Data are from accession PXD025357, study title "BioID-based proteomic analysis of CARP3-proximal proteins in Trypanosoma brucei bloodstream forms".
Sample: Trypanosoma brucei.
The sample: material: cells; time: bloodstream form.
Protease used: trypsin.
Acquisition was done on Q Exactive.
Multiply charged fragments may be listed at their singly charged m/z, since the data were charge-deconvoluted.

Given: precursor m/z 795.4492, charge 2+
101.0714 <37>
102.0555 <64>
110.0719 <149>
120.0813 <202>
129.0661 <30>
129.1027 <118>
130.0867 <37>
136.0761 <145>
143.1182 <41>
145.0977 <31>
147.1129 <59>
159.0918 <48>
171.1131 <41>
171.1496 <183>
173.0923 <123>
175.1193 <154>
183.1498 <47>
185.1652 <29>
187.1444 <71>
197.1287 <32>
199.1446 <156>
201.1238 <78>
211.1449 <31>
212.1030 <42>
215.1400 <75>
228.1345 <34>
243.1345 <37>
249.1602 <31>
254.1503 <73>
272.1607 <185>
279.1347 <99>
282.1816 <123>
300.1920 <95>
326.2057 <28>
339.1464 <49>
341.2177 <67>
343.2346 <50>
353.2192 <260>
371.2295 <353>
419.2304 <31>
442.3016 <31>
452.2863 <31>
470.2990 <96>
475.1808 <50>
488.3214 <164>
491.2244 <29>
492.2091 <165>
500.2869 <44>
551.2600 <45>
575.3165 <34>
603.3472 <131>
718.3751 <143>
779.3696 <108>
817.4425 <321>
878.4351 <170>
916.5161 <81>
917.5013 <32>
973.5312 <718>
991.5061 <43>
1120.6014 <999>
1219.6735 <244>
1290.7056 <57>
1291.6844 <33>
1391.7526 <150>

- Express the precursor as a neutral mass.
  Using (m/z − 1.00728) × 2, the mass is 1588.884 Da.

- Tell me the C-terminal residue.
  The residue is arginine (R).

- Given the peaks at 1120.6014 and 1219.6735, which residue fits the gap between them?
  Taking the difference yields 99.0721, in agreement with valine (V), residue mass 99.0684.

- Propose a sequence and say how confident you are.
  VVTAVFGVVDDSLLR
Chance of being right: 99%

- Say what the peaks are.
  F immonium = 120.0813, int. AV-28 = 143.1182, int. TA-28 = 145.0977, int. AV = 171.1131, a2 = 171.1496, int. TA = 173.0923, y1 = 175.1193, b2 = 199.1446, int. VT = 201.1238, int. VTA-18 = 254.1503, int. VTA = 272.1607, b3-18 = 282.1816, b3 = 300.1920, a4 = 343.2346, b4-18 = 353.2192, b4 = 371.2295, int. TAVF = 419.2304, a5 = 442.3016, b5-18 = 452.2863, b5 = 470.2990, y4 = 488.3214, y5 = 603.3472, y6 = 718.3751, y7 = 817.4425, y8 = 916.5161, y9 = 973.5312, y10 = 1120.6014, y11 = 1219.6735, y12 = 1290.7056, y13 = 1391.7526

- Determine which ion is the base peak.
  The peak at m/z 1120.6014 is y10: the last 10 residues (FGVVDDSLLR), charge 1+.

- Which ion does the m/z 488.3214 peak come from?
  That peak, m/z 488.3214, is y4: the last 4 residues (SLLR), charge 1+.

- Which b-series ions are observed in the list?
  b2, b3, b4 and b5.